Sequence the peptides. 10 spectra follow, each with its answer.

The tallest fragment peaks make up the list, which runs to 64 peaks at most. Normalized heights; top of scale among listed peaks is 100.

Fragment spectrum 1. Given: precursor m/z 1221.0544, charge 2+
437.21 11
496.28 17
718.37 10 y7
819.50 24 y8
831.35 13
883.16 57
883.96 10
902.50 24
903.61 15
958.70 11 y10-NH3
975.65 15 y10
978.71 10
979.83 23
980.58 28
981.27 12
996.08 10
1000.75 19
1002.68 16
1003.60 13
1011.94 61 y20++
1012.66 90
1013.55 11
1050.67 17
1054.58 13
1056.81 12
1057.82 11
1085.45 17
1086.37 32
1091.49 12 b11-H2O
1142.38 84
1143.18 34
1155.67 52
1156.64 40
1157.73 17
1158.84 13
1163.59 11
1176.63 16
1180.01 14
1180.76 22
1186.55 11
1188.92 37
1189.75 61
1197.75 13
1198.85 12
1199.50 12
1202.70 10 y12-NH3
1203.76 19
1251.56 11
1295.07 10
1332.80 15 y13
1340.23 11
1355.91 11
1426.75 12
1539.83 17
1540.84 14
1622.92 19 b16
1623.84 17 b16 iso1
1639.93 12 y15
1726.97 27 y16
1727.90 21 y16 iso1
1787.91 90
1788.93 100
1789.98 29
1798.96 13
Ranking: {"VGDFPGAASC(cam)M(ox)LPM(ox)GVTSENVAAK": "fairly high, 90%"}

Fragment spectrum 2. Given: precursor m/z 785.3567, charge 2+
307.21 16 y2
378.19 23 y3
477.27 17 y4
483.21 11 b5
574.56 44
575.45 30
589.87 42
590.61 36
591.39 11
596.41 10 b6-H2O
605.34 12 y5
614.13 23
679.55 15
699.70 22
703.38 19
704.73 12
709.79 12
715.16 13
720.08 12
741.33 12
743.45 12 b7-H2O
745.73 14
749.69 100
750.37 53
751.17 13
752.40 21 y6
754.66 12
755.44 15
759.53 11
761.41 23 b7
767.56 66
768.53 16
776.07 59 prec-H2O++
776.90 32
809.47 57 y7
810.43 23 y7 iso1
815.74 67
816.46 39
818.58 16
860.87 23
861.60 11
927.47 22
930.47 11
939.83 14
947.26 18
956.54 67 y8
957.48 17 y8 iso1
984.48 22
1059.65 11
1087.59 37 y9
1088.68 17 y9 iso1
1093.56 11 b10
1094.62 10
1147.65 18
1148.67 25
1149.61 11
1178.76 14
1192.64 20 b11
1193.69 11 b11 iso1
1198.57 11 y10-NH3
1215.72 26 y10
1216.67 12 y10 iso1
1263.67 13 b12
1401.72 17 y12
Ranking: {"APGEQMFGFQVAC(cam)K": "high, 99%"}

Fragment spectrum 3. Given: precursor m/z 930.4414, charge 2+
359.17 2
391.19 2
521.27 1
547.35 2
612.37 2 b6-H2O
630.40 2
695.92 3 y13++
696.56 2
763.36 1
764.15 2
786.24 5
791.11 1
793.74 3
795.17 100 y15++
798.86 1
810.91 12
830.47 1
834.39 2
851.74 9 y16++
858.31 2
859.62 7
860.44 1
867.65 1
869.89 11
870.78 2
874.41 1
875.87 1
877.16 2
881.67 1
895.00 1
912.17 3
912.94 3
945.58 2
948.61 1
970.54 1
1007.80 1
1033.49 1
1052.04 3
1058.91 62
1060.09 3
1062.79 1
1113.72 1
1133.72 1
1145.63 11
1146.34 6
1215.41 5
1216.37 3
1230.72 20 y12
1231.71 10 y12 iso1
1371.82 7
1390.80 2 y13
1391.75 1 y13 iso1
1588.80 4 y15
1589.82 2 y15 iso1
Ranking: {"ASIPTC(cam)PGMDEAEVAALK": "high, 99%"}

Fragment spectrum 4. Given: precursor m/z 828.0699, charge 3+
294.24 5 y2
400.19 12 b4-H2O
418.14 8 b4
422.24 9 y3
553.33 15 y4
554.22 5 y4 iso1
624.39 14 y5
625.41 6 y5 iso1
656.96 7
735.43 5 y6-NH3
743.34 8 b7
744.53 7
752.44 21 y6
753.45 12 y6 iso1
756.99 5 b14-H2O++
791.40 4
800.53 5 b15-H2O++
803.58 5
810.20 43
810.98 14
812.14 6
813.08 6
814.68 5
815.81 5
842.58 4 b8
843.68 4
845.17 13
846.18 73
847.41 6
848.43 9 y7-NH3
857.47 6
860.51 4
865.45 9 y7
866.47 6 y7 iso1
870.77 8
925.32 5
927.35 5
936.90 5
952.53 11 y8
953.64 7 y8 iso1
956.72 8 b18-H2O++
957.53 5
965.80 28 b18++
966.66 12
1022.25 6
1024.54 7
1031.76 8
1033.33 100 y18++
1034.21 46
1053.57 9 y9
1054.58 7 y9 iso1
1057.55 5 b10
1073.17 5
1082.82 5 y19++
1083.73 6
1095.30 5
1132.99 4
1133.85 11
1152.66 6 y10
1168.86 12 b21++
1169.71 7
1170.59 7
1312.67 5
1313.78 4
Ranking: {"GC(cam)TVPDIVNTIC(cam)VTSIQAMQFK": "high, 99%"}

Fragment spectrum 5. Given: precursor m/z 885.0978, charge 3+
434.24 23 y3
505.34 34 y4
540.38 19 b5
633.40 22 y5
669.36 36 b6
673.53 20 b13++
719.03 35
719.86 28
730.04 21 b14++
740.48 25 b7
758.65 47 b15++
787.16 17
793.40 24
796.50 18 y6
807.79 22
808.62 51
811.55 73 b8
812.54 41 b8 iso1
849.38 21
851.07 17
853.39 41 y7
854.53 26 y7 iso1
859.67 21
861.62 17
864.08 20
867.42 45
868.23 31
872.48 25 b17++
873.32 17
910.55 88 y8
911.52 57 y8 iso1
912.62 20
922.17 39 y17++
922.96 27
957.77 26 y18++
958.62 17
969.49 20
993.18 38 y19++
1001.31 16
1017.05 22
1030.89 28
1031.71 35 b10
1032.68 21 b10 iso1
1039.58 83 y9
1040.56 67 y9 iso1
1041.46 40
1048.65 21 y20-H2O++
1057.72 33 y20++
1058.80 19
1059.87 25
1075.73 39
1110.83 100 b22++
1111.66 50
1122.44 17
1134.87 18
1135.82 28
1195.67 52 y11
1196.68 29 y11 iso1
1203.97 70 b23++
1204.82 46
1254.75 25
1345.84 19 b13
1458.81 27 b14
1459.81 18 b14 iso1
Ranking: {"AVQQLEAAGYNEALGVEGGYQAWTK": "high, 99%"}

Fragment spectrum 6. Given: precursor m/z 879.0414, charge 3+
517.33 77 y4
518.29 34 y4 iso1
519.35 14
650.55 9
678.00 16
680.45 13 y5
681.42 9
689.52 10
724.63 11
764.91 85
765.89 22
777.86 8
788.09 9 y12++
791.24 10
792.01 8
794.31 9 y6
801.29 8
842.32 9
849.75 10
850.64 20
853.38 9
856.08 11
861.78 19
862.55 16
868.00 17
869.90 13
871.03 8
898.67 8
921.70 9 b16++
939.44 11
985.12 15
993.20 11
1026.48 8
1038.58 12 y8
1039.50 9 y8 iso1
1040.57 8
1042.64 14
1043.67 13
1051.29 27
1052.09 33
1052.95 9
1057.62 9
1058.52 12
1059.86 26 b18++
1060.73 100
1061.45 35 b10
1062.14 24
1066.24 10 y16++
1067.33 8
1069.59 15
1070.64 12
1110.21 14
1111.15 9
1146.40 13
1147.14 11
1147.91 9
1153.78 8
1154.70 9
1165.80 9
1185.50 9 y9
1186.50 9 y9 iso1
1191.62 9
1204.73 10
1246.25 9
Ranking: {"GATTSSYTEYEFLM(ox)DENYPLC(cam)K": "fairly high, 90%"}

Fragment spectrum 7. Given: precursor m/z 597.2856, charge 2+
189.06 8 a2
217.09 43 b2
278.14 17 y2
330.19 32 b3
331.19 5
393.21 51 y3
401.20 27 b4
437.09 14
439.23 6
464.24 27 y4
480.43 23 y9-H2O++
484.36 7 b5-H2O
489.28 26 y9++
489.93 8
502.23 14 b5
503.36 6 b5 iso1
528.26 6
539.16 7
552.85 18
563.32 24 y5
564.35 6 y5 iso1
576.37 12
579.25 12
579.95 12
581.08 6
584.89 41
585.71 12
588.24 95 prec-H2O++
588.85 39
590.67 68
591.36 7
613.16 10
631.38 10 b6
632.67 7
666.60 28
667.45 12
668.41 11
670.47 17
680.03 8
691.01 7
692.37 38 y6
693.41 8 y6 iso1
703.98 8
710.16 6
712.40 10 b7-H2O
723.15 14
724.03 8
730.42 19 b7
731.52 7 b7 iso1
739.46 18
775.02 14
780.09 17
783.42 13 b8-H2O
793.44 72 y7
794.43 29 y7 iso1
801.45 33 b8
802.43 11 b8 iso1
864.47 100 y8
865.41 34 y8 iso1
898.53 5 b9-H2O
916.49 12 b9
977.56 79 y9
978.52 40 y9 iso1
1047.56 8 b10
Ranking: {"SEIATEVADMK": "high, 99%"}

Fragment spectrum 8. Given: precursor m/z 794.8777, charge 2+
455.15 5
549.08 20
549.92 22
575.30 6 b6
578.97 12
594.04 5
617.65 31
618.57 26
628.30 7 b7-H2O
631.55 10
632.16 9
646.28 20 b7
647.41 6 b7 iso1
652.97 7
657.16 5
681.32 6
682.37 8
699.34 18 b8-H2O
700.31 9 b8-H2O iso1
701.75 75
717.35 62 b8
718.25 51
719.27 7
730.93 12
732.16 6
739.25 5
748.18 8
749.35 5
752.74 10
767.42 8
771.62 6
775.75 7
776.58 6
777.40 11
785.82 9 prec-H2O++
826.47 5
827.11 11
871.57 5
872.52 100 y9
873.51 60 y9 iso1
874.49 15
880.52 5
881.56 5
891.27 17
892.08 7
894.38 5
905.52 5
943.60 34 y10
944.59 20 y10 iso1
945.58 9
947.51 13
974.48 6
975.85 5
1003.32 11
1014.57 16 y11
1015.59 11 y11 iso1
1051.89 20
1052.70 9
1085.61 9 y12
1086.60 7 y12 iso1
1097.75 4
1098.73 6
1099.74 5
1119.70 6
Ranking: {"DSTAEAAAPGSVAGAWK": "fairly high, 90%"}

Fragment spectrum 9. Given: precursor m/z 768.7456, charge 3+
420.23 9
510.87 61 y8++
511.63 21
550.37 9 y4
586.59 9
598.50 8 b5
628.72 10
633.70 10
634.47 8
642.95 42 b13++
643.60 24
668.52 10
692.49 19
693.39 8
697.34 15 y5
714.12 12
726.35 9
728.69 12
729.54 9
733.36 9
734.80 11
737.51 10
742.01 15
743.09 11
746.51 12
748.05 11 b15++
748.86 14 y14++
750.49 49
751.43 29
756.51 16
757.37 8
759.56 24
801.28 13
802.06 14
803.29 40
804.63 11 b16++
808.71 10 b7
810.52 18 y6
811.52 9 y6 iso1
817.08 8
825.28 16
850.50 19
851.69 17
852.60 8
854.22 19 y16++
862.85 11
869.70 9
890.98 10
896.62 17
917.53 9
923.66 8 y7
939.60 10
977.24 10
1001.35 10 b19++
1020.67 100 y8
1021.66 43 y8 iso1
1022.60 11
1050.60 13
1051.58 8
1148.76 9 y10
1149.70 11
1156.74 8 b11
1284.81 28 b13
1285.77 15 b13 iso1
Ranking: {"VLKQEPISGGFGAPLLM(ox)FVER": "fairly high, 90%"}

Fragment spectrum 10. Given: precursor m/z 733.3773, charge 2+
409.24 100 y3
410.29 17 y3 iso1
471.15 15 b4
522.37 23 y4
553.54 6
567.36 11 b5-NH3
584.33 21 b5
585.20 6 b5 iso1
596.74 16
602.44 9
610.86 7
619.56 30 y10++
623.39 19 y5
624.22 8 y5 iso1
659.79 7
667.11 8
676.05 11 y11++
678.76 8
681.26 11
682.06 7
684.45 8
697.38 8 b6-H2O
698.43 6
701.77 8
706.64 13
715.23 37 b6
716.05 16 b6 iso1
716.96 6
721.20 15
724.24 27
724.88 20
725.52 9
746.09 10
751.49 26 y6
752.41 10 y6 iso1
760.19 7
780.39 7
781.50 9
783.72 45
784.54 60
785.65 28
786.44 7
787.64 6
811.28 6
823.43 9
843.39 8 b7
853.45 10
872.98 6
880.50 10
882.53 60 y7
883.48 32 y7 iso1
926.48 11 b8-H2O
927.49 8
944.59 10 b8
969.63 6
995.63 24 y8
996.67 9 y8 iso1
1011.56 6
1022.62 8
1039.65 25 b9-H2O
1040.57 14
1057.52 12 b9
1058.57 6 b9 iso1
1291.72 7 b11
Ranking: {"DINQIMQTLPHR": "high, 99%"}

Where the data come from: Source species: Chlamydomonas reinhardtii. The sample: run type: fraction series; strain: UTEX 2337 (cell wall-less); material: whole cells; extract: nuclear extract (CelLytic PN kit); method: size exclusion fractionation (BioSep-SEC-s4000), Orbitrap Fusion; fraction: 34. Proteins were digested with trypsin. Fragment masses are of low resolution, good to about 0.5 m/z.